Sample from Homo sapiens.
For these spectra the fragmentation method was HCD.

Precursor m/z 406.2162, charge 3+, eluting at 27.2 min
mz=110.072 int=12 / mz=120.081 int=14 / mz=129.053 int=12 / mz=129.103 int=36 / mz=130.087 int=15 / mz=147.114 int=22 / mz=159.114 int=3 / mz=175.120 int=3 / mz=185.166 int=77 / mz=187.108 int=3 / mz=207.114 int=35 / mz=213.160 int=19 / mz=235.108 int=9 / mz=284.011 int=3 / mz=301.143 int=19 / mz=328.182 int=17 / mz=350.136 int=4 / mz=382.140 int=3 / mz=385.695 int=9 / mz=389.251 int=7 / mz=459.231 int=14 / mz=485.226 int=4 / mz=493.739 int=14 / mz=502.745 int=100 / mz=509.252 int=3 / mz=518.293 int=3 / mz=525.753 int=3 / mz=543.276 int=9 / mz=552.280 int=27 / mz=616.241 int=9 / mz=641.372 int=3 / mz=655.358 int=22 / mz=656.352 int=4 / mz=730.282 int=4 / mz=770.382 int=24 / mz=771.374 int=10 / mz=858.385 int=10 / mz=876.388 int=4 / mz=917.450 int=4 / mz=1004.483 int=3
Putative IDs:
1) LVSFDHENKK - almost certain
Mods: none
Monoisotopic mass: 1215.6248 Da
Mass error: +1.6 ppm
Protein: Glutamate--cysteine ligase catalytic subunit (GCLC, P48506)
Protein's organism: Homo sapiens
Measured neutral mass: 1215.627 Da
Order not fixed by the main ion series: N8-K9
Peak identities:
mz=110.072 int=12 = imm H / mz=120.081 int=14 = imm F / mz=129.053 int=12 = ? / mz=129.103 int=36 = y1-H2O / mz=130.087 int=15 = y1-NH3 / mz=147.114 int=22 = y1 / mz=159.114 int=3 = int VS-CO / mz=175.120 int=3 = ? / mz=185.166 int=77 = a2 / mz=187.108 int=3 = int VS / mz=207.114 int=35 = int SF-CO / mz=213.160 int=19 = b2 / mz=235.108 int=9 = int SF / mz=284.011 int=3 = ? / mz=301.143 int=19 = ? / mz=328.182 int=17 = y5++ / mz=350.136 int=4 = int SFD / mz=382.140 int=3 = int DHE / mz=385.695 int=9 = y6++ / mz=389.251 int=7 = y3 / mz=459.231 int=14 = y7++ / mz=485.226 int=4 = ? / mz=493.739 int=14 = y8-H2O++ / mz=502.745 int=100 = y8++ / mz=509.252 int=3 = int HENK / mz=518.293 int=3 = y4 / mz=525.753 int=3 = ? / mz=543.276 int=9 = y9-H2O++ / mz=552.280 int=27 = y9++ / mz=616.241 int=9 = ? / mz=641.372 int=3 = ? / mz=655.358 int=22 = y5 / mz=656.352 int=4 = ? / mz=730.282 int=4 = ? / mz=770.382 int=24 = y6 / mz=771.374 int=10 = ? / mz=858.385 int=10 = ? / mz=876.388 int=4 = ? / mz=917.450 int=4 = y7 / mz=1004.483 int=3 = y8